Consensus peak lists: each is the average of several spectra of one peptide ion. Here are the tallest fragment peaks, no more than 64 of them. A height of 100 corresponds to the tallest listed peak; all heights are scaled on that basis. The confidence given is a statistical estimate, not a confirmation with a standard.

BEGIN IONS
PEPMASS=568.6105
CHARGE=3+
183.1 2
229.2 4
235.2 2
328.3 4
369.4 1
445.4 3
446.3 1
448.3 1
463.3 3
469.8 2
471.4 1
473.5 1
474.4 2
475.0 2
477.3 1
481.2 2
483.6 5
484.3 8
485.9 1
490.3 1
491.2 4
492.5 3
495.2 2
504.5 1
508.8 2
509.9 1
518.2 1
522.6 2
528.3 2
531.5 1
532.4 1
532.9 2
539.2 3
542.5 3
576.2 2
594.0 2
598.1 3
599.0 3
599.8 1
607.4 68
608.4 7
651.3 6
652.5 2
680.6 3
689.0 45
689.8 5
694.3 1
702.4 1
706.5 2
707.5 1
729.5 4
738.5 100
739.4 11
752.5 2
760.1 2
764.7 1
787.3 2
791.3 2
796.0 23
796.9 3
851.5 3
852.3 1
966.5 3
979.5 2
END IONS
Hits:
1. LDVYPHQLSGGM[Oxidation]SQR [very high]
Formula: C72H114N22O24S; Explained intensity: 67%; Bonds covered: 7 of 14; Protein match: Dipeptide transport ATP-binding protein DppD (dppD, P0AAG0); Stretches of unproven order: P5-Q7, G10-R15
Ion assignments:
b2: 229.2
b3: 328.3
b4: 491.2
y11(2+): 607.4
y6: 651.3
y12(2+): 689.0
y13(2+) or y7: 738.5
y14(2+): 796.0
y8: 851.5
b8: 966.5

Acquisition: Source species: Escherichia coli. Fragmented using CID. The fragment scans are low resolution (about ±0.5 m/z).